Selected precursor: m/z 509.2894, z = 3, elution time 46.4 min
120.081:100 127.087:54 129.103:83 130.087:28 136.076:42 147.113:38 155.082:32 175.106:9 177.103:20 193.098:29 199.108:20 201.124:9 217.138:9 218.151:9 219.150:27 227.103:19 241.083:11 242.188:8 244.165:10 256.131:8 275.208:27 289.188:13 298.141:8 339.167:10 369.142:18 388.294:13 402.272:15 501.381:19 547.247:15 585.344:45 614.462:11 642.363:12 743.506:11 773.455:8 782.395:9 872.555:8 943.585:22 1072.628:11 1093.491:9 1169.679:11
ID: GPTTPEAEEILIKK, 99%
Modified residues: none
Calculated mass: 1524.8399 Da
Matched intensity: 57%
Organism: Fervidobacterium pennivorans
Observed mass: 1524.846 Da
Peak annotations:
127.087: a(2)
129.103: y(1)-H2O
130.087: y(1)-NH3
147.113: y(1)
155.082: b(2)
199.108: internal PT
227.103: internal PE
242.188: internal IK
256.131: b(3)
275.208: y(2)
298.141: internal PEA
339.167: b(4)-H2O
388.294: y(3)
501.381: y(4)
585.344: y(10)++
614.462: y(5)
743.506: y(6)
872.555: y(7)
943.585: y(8)
1072.628: y(9)
1169.679: y(10)

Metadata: Organism(s): Fervidobacterium pennivorans DSM 9078. The study asks which enzymes the thermophilic anaerobe Fervidobacterium pennivorans DSM 9078 uses to degrade chicken feather keratin. Cells were grown with feather or glucose as the sole carbon source, and both the cellular proteome and the exoproteome were analysed by label-free shotgun proteomics. Conditions of this sample: strain: DSM 9078; genome: CP003260. The digesting enzyme was trypsin. Data acquired on Orbitrap Exploris 480.